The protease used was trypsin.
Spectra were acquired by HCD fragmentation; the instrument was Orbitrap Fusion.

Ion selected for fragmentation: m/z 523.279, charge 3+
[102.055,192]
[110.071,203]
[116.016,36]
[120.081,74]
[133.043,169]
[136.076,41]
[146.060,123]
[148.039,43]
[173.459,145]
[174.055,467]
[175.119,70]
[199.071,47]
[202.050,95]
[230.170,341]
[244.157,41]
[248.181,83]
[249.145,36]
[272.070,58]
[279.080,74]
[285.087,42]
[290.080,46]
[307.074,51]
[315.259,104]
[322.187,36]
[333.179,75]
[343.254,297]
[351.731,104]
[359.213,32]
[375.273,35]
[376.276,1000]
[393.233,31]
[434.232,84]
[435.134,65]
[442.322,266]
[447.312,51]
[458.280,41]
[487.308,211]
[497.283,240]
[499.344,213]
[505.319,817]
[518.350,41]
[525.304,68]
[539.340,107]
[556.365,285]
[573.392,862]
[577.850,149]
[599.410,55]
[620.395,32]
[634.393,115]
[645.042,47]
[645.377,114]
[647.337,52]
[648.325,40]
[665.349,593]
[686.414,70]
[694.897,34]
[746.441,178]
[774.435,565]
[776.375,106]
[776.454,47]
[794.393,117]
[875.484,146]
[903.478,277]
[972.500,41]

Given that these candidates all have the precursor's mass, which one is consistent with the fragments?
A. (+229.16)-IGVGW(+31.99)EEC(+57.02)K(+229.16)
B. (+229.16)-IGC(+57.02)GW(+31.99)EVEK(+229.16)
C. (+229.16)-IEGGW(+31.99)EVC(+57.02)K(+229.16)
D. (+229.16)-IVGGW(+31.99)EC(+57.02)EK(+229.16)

Choice D ((+229.16)-IVGGW(+31.99)EC(+57.02)EK(+229.16)). How many b and y ions does each candidate match? 9 for A, 3 for B, 2 for C and 11 for D.

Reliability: 90%
Peaks accounted for: 102.055 (immonium E) | 133.043 (immonium C(cam)) | 230.170 (tag ion) | 244.157 (y2-H2O^2+) | 272.070 (internal EC(+57.02)-H2O) | 290.080 (internal EC(+57.02)) | 315.259 (a1) | 333.179 (y3^2+) | 343.254 (b1) | 376.276 (y1) | 442.322 (b2) | 487.308 (y2-H2O) | 499.344 (b3) | 505.319 (y2) | 556.365 (b4) | 647.337 (y3-H2O) | 648.325 (y3-NH3) | 665.349 (y3) | 746.441 (a5) | 774.435 (b5) | 776.375 (y4-H2O) | 794.393 (y4) | 875.484 (a6) | 903.478 (b6)